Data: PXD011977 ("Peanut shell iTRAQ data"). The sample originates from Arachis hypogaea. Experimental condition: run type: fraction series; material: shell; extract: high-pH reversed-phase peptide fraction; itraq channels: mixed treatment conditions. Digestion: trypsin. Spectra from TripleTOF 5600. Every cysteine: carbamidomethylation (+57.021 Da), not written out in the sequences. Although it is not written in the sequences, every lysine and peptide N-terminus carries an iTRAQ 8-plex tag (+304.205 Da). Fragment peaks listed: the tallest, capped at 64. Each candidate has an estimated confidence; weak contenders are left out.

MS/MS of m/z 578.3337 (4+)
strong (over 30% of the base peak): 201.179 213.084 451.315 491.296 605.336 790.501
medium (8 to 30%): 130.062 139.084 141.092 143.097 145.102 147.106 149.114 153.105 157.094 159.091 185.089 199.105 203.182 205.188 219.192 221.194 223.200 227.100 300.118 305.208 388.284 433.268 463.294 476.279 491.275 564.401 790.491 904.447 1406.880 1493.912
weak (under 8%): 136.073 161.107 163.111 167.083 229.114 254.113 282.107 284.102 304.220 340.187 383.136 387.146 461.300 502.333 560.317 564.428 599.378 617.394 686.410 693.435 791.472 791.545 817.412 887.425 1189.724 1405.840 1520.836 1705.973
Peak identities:
y1 +K 451.315
y2 +L 564.401
y3 +E 693.435
y4 +P 790.501
y7 +PSK 1406.880
y8 +S 1493.912
y10 +PD 1705.973
b1 +W 491.296
b2 +N 605.336
b4 +PD 817.412
b5 +S 904.447
b8 +PSK 1520.836
b5-NH3 887.425
a1 463.294
internal-PDS-H2O 282.107
internal-PDS 300.118
internal-PEL 340.187
internal-PSK-H2O 599.378
internal-PSK 617.394
imm. W 159.091
Likeliest peptide: WNPDSPSKPELK
Posterior probability: 0.99
Modifications: only the fixed ones | Elemental formula: C84[13C]21H168N25[15N]3O29 | Mass error: -3.9 ppm | Cleavages seen: 8 of 11 | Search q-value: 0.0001